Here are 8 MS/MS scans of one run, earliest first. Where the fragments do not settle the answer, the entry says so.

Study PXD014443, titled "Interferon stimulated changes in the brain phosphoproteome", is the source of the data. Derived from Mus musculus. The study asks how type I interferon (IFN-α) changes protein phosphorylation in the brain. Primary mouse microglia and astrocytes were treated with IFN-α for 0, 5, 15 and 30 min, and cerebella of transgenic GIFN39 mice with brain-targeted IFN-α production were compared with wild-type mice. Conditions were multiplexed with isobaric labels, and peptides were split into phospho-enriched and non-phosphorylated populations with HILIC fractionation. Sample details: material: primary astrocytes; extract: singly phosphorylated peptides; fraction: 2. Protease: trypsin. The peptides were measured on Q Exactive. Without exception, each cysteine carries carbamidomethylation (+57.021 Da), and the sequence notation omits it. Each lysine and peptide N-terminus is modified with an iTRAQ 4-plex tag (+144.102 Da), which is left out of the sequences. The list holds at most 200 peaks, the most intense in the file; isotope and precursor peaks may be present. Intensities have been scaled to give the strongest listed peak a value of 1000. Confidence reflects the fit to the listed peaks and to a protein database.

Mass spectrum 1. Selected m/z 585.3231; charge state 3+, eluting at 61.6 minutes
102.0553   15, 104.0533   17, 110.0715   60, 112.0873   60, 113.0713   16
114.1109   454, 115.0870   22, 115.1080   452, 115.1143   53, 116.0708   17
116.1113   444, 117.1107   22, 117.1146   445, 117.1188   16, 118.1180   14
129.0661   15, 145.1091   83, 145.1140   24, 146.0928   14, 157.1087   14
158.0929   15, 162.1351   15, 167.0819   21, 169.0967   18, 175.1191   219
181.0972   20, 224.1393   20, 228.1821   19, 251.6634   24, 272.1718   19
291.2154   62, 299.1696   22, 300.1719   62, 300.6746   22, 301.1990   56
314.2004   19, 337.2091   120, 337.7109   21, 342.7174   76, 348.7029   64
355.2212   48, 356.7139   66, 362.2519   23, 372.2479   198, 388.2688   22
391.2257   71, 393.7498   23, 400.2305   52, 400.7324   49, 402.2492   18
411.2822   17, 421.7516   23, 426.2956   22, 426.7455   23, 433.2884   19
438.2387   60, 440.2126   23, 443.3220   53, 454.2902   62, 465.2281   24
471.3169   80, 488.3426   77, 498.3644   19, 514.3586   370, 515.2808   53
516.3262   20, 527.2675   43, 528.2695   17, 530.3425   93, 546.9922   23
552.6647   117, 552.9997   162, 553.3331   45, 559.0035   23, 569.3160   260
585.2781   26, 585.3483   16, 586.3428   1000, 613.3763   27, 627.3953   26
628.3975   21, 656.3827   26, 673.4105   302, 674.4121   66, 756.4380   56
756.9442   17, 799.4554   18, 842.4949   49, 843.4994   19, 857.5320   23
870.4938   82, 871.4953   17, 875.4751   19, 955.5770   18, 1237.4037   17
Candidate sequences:
1. RTQS(+79.97)LSALPKER - tentative
2. RT(+79.97)QSLSALPKER - doubtful
Peak annotations under the best match: Imm-E 102.0553, Imm-R-NH3 112.0873, tag reporter 114.1109, tag reporter 115.1080, tag reporter 115.1143, tag reporter 116.1113, tag reporter 117.1107, tag reporter 117.1146, tag reporter 117.1188, tag reporter+i 118.1180, intact tag 145.1091, y1-H2O 157.1087, y1-NH3 158.0929, y1 175.1191, b4-H3PO4²⁺ 300.1719, b4-H3PO4²⁺+i 300.6746, y4²⁺ 337.2091, y4²⁺+i 337.7109, b5-H3PO4²⁺ 356.7139, y5²⁺ 393.7498, b6-H3PO4²⁺ 400.2305, b6-H3PO4²⁺+i 400.7324, b6-H2O²⁺ 440.2126, precursor-H3PO4³⁺ 552.6647, precursor-H3PO4³⁺+i 552.9997, precursor-H3PO4³⁺+2i 553.3331, y4-NH3 656.3827, y4 673.4105, y4+i 674.4121, b6-H3PO4 799.4554, y6 857.5320, b7-H3PO4 870.4938, b7-H3PO4+i 871.4953

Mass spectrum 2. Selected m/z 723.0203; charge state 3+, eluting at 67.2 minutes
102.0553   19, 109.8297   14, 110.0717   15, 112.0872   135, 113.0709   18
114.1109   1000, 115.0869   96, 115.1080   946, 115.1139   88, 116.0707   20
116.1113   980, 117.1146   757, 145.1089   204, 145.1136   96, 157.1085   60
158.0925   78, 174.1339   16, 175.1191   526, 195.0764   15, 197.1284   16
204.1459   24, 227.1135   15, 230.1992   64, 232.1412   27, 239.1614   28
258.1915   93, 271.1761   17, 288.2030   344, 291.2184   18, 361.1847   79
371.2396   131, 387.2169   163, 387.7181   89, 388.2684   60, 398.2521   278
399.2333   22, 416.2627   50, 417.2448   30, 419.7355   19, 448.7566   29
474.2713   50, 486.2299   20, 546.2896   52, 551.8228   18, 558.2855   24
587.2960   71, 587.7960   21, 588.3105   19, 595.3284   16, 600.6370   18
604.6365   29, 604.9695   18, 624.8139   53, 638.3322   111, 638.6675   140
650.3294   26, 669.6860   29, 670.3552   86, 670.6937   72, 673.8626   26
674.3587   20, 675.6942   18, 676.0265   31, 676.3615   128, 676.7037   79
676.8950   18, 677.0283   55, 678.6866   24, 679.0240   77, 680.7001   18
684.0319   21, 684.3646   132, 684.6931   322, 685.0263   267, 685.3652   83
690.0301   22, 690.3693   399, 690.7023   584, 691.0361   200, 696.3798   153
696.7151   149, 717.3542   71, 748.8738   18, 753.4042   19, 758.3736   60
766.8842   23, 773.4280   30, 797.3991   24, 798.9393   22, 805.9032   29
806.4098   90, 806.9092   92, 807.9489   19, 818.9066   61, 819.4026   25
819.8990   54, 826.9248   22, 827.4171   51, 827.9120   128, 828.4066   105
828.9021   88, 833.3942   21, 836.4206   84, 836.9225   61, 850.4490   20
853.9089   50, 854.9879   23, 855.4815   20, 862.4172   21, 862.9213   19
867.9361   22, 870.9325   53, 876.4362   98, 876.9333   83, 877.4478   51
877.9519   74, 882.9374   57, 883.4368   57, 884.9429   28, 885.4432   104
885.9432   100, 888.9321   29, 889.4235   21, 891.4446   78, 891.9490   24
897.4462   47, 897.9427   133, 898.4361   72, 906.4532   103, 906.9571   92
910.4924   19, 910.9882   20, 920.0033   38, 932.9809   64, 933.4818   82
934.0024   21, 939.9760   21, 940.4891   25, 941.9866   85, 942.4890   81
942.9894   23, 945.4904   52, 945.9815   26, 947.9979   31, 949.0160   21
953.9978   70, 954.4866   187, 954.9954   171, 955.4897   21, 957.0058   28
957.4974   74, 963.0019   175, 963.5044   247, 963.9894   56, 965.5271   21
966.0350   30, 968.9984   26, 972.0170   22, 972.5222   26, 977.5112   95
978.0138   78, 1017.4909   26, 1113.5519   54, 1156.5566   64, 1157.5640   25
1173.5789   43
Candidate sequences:
1. LAS(+79.97)PGTSRPSSEAREELR - leaning
2. LASPGT(+79.97)SRPSSEAREELR - doubtful
3. LASPGTS(+79.97)RPSSEAREELR - doubtful
Peak annotations under the best match: Imm-E 102.0553, Imm-R-NH3 112.0872, tag reporter 114.1109, tag reporter 115.1080, tag reporter 115.1139, tag reporter 116.1113, tag reporter 117.1146, intact tag 145.1089, y1-H2O 157.1085, y1-NH3 158.0925, y1 175.1191, a1 230.1992, b1 258.1915, y2-NH3 271.1761, y2 288.2030, y6²⁺ 387.2169, y6²⁺+i 387.7181, b3-H3PO4 398.2521, y3-H2O 399.2333, y3 417.2448, b8-H3PO4²⁺ 448.7566, EARE internal 486.2299, y4 546.2896, y10²⁺ 587.2960, y10²⁺+i 587.7960, b13-H3PO4²⁺ 684.3646, precursor-H3PO4³⁺ 690.3693, precursor-H3PO4³⁺+i 690.7023, precursor-H3PO4³⁺+2i 691.0361, precursor-NH3³⁺ 717.3542, y6 773.4280, b15-H3PO4²⁺ 826.9248, y15-H2O²⁺ 827.4171, y15-NH3²⁺ 827.9120, y15-NH3²⁺+i 828.4066, y15-NH3²⁺+2i 828.9021, y15²⁺ 836.4206, y15²⁺+i 836.9225, y16-H3PO4²⁺ 870.9325, y7-NH3 885.4432, b16-H3PO4²⁺ 891.4446, b16-H3PO4²⁺+i 891.9490, y17-H3PO4²⁺ 906.4532, y17-H3PO4²⁺+i 906.9571, b17-H3PO4²⁺ 947.9979, y10-NH3 1156.5566, y10-NH3+i 1157.5640, y10 1173.5789

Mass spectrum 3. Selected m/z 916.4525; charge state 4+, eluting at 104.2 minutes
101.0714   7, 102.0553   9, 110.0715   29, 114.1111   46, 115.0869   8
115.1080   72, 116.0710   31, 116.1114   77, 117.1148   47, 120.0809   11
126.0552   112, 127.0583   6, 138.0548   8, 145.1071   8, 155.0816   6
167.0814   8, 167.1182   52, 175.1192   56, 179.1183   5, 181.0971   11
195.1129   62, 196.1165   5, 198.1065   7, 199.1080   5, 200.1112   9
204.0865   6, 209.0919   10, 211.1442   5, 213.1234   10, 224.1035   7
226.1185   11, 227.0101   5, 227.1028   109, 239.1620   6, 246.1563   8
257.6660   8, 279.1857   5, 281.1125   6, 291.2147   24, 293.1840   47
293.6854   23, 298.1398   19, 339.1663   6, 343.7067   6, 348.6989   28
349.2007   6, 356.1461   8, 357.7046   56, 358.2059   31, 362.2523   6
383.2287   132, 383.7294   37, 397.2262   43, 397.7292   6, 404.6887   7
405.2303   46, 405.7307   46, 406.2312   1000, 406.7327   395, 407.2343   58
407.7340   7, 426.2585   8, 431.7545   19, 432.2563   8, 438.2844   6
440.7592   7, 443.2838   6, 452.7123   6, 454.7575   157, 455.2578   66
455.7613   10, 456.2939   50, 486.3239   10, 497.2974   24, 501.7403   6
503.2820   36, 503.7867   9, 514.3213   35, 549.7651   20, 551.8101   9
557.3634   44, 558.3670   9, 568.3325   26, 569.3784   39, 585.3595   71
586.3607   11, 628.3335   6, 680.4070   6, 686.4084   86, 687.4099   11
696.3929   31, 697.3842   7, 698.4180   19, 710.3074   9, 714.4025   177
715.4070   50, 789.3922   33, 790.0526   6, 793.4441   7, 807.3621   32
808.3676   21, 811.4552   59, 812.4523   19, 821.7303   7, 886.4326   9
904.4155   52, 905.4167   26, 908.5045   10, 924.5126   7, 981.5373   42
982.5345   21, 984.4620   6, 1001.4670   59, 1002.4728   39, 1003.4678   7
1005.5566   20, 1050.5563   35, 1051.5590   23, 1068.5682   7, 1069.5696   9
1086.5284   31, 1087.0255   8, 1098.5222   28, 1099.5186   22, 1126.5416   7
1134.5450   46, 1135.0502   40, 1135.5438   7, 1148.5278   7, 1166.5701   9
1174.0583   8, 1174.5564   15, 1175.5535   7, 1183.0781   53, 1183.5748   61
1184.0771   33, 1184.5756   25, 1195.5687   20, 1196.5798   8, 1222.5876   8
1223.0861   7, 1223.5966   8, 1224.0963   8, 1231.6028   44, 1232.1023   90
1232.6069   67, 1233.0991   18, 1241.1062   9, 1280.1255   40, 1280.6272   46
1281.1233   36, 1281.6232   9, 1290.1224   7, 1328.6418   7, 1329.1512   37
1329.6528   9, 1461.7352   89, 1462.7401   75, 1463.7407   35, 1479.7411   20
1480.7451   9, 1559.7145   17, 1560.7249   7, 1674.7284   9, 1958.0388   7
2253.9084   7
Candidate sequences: no confident match

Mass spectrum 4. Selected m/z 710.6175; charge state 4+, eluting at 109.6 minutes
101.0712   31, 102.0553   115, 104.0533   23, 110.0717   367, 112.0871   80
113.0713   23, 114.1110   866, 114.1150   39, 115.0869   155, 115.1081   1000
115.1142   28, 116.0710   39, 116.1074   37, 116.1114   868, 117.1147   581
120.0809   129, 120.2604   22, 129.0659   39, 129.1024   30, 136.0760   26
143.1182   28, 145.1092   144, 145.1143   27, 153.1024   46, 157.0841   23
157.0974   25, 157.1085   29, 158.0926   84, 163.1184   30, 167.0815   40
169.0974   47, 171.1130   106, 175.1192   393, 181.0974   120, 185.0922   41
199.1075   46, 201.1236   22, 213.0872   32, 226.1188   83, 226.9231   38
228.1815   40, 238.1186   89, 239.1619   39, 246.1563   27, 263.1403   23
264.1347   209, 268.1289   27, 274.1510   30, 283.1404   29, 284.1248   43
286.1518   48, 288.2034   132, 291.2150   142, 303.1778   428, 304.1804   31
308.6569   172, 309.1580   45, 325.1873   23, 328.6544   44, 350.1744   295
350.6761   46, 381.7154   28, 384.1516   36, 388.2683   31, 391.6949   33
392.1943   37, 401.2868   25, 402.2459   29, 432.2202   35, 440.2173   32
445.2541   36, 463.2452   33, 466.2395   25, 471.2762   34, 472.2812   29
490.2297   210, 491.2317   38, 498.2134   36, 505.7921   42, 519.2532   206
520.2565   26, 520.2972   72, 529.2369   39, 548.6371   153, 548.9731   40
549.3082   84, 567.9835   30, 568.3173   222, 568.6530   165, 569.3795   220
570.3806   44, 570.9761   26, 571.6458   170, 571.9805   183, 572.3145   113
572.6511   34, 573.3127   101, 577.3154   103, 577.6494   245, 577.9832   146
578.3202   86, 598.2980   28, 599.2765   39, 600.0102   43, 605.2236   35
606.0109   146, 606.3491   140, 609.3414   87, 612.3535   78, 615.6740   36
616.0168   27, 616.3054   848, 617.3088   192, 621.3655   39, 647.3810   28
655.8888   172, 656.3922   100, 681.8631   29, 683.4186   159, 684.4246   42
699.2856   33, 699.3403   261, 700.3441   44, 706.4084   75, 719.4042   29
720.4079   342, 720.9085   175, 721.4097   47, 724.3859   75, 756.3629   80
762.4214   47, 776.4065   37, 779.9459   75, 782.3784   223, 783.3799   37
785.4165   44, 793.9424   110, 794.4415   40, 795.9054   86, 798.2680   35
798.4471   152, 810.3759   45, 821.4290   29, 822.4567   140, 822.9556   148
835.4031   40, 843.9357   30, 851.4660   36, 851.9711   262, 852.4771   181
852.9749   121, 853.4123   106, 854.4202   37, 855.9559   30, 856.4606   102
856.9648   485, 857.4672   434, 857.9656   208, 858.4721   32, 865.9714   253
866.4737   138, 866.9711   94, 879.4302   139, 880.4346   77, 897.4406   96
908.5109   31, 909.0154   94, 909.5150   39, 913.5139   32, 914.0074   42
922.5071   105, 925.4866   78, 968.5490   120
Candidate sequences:
1. ETDKYIKEFGSLPT(+79.97)TPSEQR via the M+1 peak - fairly confident
Peak annotations: Imm-Q 101.0712, Imm-E 102.0553, Imm-R-NH3 112.0871, tag reporter 114.1110, tag reporter 114.1150, tag reporter 115.1081, tag reporter 115.1142, tag reporter 116.1074, tag reporter 116.1114, tag reporter 117.1147, Imm-F 120.0809, Imm-Y 136.0760, intact tag 145.1092, PS-CO internal 157.0974, y1-H2O 157.1085, y1-NH3 158.0926, PS-H2O internal 167.0815, TP-CO internal 171.1130, y1 175.1192, TP-H2O internal 181.0974, PS internal 185.0922, TP internal 199.1075, SL internal 201.1236, a1 246.1563, b1 274.1510, y2-NH3 286.1518, y2 303.1778, y2+i 304.1804, y5²⁺ 308.6569, y5²⁺+i 309.1580, y6-H2O²⁺ 350.1744, y6-H2O²⁺+i 350.6761, b4²⁺ 381.7154, KE internal 402.2459, y3 432.2202, b5²⁺ 463.2452, b3 490.2297, b3+i 491.2317, y8²⁺ 498.2134, y4 519.2532, y4+i 520.2565, b10³⁺ 548.6371, b10³⁺+i 548.9731, b11³⁺ 577.6494, b11³⁺+i 577.9832, b11³⁺+2i 578.3202, y5-H2O 598.2980, y5-NH3 599.2765, y5 616.3054, y5+i 617.3088, b7-NH3²⁺ 647.3810, b7²⁺ 655.8888, b7²⁺+i 656.3922, y6-H2O 699.3403, y6-H2O+i 700.3441, b8²⁺ 720.4079, b8²⁺+i 720.9085, b8²⁺+2i 721.4097, b4 762.4214, b9²⁺ 793.9424, b9²⁺+i 794.4415, b10²⁺ 822.4567, b10²⁺+i 822.9556, b11-H2O²⁺ 856.9648, b11-H2O²⁺+i 857.4672, b11-H2O²⁺+2i 857.9656, b11-H2O²⁺+3i 858.4721, b11²⁺ 865.9714, b11²⁺+i 866.4737, b11²⁺+2i 866.9711, y8-H3PO4 897.4406, b12-H2O²⁺ 913.5139, b12-NH3²⁺ 914.0074, b12²⁺ 922.5071, b5 925.4866

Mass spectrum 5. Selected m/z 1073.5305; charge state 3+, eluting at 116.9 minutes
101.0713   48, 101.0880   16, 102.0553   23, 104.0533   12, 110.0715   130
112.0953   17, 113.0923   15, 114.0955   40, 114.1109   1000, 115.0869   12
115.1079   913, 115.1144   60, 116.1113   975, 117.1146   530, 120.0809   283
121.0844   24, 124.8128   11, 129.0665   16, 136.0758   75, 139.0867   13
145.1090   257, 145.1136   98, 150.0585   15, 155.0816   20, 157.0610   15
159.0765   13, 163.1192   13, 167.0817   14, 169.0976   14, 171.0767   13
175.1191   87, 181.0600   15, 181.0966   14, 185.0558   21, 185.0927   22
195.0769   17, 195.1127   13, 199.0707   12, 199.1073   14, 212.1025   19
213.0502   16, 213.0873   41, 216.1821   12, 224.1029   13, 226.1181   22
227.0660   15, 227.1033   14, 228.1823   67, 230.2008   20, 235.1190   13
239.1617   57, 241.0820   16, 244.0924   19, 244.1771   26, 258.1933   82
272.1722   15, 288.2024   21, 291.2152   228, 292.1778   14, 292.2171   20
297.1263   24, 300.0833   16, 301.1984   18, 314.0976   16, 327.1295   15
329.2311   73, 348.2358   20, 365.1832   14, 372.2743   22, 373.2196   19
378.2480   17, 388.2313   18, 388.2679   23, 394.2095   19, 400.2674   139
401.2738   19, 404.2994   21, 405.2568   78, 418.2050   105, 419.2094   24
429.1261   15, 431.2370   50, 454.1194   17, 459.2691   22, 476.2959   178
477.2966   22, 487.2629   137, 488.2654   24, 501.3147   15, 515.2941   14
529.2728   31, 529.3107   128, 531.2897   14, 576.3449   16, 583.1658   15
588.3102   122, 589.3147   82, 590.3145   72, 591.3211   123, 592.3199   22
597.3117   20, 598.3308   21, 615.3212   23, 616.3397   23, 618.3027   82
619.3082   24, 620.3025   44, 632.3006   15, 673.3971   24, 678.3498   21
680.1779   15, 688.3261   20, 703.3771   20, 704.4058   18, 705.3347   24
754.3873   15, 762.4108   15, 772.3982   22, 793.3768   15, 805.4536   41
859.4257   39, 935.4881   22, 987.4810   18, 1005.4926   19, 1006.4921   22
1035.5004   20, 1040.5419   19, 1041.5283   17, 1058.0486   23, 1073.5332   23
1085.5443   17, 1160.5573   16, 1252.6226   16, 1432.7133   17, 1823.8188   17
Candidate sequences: unidentified

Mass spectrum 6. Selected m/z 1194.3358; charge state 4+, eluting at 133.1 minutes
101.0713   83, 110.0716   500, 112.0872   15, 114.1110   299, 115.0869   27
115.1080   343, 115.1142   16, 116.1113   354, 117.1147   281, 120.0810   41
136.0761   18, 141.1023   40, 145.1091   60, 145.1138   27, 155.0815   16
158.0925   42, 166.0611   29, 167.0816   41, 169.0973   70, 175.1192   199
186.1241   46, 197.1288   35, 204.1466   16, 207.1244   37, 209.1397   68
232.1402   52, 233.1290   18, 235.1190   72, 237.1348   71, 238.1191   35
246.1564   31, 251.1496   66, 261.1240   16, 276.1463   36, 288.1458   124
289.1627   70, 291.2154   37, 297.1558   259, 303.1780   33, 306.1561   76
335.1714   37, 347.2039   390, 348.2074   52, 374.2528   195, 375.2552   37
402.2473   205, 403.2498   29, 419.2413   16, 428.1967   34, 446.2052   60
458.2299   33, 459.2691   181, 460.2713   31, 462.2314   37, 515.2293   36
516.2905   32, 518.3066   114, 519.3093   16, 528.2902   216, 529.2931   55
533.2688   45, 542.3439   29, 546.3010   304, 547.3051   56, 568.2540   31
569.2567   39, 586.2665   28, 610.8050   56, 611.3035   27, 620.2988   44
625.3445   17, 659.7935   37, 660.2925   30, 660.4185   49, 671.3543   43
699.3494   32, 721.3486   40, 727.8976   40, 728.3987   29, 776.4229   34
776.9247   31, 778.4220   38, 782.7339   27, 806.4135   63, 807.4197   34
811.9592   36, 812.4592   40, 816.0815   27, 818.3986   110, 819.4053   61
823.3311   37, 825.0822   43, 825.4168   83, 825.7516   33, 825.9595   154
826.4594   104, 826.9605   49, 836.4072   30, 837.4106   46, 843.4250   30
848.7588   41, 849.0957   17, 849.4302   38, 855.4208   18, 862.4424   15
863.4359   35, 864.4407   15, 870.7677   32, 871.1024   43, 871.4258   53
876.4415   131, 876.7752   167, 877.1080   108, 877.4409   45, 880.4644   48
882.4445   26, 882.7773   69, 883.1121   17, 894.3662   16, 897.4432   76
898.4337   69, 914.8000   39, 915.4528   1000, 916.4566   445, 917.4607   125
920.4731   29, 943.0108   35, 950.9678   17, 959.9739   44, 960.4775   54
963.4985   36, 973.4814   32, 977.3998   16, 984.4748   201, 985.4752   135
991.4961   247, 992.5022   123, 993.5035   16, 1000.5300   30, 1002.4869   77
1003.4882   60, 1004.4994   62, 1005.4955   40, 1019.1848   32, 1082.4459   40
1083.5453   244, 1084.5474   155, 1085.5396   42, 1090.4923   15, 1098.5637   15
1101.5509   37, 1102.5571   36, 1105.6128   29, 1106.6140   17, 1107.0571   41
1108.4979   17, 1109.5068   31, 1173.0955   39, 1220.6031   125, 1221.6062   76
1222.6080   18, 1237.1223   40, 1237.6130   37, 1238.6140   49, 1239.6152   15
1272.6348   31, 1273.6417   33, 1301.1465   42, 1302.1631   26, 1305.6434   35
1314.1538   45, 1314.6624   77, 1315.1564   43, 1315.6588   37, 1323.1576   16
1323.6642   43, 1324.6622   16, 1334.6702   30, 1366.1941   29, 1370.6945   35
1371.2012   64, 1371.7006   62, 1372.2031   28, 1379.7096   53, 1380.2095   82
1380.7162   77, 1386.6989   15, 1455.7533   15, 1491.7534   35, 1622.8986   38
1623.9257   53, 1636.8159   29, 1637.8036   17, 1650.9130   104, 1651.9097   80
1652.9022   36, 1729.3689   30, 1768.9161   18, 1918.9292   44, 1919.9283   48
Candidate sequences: unknown

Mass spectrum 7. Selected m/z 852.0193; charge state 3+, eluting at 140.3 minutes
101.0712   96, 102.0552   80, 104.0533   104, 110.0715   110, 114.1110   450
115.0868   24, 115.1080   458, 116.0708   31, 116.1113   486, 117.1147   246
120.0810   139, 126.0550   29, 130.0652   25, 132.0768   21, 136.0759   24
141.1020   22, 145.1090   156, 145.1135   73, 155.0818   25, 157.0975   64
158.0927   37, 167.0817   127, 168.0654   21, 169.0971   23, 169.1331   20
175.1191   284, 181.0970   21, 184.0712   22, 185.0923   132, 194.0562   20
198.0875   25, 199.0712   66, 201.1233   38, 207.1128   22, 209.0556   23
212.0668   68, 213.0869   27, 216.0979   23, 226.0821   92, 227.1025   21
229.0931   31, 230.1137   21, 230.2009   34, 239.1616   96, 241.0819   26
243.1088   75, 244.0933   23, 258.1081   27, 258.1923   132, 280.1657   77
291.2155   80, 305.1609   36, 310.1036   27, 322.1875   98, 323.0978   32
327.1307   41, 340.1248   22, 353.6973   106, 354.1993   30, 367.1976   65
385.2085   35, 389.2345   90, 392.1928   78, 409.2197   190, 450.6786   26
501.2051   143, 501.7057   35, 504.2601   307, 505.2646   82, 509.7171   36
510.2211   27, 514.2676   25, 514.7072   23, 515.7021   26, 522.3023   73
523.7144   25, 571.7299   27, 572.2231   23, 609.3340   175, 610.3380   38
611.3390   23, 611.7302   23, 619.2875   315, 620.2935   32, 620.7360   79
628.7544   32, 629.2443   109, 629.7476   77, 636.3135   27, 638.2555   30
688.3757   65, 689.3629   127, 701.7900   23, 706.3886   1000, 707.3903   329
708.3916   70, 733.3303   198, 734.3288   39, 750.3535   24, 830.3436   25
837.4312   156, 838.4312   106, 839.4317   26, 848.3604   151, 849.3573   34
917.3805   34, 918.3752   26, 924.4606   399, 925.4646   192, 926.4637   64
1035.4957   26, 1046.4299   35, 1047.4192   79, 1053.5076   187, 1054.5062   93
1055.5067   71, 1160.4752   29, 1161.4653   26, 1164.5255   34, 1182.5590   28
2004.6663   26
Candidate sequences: unassigned

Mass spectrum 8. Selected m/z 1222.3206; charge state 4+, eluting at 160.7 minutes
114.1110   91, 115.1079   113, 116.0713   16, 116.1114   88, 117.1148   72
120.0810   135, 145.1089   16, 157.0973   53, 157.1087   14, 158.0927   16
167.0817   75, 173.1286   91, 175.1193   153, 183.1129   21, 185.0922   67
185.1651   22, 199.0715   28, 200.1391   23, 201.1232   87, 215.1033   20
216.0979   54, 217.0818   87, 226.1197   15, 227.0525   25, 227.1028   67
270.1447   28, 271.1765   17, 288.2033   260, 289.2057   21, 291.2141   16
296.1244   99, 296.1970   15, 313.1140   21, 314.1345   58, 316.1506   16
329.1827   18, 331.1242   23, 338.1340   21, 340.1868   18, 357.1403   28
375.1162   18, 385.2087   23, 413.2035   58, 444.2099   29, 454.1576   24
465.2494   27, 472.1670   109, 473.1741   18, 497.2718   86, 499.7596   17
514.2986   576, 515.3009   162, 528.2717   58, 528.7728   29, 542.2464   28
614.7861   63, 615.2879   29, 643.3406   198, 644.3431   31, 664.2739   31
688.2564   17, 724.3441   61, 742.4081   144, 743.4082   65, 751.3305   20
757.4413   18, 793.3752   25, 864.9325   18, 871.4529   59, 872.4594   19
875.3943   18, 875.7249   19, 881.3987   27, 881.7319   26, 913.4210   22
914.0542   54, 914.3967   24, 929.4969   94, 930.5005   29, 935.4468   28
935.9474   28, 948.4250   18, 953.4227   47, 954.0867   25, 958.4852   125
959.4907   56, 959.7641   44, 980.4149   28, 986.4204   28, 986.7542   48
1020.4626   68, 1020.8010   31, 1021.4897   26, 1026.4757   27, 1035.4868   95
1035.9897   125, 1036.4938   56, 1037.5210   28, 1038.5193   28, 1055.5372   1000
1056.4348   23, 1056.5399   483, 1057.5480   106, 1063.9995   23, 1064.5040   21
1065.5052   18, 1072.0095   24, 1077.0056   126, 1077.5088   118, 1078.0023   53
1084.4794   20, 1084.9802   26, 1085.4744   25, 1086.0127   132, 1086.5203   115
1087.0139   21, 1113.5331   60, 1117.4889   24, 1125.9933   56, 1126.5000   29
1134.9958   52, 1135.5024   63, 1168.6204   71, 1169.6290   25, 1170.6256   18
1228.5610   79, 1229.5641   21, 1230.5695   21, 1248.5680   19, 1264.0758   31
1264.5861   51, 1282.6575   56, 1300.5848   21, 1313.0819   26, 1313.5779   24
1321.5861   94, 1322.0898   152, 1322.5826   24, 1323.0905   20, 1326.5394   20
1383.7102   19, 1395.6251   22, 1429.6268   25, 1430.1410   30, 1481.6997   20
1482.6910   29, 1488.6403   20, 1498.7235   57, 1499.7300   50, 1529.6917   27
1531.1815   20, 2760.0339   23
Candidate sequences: not identified